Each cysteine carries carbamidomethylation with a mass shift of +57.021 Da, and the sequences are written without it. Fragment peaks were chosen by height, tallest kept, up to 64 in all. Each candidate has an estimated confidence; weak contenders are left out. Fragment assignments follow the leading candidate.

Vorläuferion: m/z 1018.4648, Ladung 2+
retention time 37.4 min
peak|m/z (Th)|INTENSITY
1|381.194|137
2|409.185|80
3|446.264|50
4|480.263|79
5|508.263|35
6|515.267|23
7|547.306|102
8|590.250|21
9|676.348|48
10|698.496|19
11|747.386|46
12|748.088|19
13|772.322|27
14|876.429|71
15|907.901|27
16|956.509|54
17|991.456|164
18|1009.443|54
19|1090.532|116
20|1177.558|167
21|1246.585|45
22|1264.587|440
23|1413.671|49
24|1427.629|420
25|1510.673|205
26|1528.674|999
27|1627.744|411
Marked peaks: {"446.264": "y4", "547.306": "y5 +T", "676.348": "y6 +E", "747.386": "y7 +A", "876.429": "y8 +E", "991.456": "y9 +D", "1090.532": "y10 +V", "1177.558": "y11 +S", "1264.587": "y12 +S", "1427.629": "y13 +M(diox)", "1528.674": "y14 +T", "1627.744": "y15 +V", "409.185": "b4", "508.263": "b5 +V", "772.322": "b7 +TM(diox)", "1246.585": "y12-H2O", "1510.673": "y14-H2O", "907.901": "y17-NH3++", "381.194": "a4", "480.263": "a5", "1009.443": "precursor-H2O++"}
Peptide call: GFGFVTM(diox)SSVDEAETAVEK
Assignment confidence: probable, 90%
Modified residues: dioxidation on M7; Chemical formula: C87H134N20O34S; Calculated mass: 2034.9092 Da; Precursor error: +2.9 ppm; Explained intensity: 95%; Cleavages seen: 12 of 18; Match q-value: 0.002; Precursor neutral mass: 2034.915 Da

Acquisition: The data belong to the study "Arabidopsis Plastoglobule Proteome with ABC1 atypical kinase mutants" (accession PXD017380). The sample derives from Arabidopsis thaliana. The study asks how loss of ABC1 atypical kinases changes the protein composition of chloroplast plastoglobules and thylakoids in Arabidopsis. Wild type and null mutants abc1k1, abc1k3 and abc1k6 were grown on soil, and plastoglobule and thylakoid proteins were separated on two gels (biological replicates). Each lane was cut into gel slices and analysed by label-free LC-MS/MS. Sample details: strain: Col-0; time: 2.5 weeks growth; medium: soil, 16 hour photoperiod. Proteins were digested with trypsin. The experiment used Q Exactive as its mass spectrometer.